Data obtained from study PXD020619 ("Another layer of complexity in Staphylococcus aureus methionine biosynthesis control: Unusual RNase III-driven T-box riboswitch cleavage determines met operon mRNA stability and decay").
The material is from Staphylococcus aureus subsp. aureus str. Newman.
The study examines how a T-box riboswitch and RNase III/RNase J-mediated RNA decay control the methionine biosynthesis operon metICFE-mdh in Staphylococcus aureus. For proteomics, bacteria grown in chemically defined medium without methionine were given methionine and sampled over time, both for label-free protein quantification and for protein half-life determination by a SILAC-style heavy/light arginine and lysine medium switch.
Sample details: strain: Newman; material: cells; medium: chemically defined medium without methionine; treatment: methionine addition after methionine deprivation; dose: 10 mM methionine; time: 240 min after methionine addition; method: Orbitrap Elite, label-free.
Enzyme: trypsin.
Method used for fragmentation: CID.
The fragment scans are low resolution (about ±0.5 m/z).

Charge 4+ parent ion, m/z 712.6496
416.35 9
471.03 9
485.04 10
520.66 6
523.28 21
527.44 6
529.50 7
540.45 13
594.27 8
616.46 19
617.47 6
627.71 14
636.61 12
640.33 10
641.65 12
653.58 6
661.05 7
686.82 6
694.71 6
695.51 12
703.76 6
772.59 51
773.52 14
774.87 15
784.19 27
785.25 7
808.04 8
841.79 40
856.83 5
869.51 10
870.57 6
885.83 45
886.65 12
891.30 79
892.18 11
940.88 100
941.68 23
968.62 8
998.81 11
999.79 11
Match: DKLAVIGN[Deamidated]GVVVDPVALLKELDGLNER (prob. 0.75)
Explained peaks:
416.35 9 ?
471.03 9 ?
485.04 10 ?
520.66 6 ?
523.28 21 y14+++
527.44 6 b5
529.50 7 ?
540.45 13 ?
594.27 8 ?
616.46 19 ?
617.47 6 ?
627.71 14 y17+++
636.61 12 ?
640.33 10 b6
641.65 12 b13++
653.58 6 ?
661.05 7 ?
686.82 6 ?
694.71 6 ?
695.51 12 ?
703.76 6 ?
772.59 51 ?
773.52 14 ?
774.87 15 ?
784.19 27 y14++
785.25 7 ?
808.04 8 ?
841.79 40 y15++
856.83 5 ?
869.51 10 b9
870.57 6 b9 isotope
885.83 45 ?
886.65 12 ?
891.30 79 y16++
892.18 11 ?
940.88 100 y17++
941.68 23 ?
968.62 8 b10
998.81 11 ?
999.79 11 ?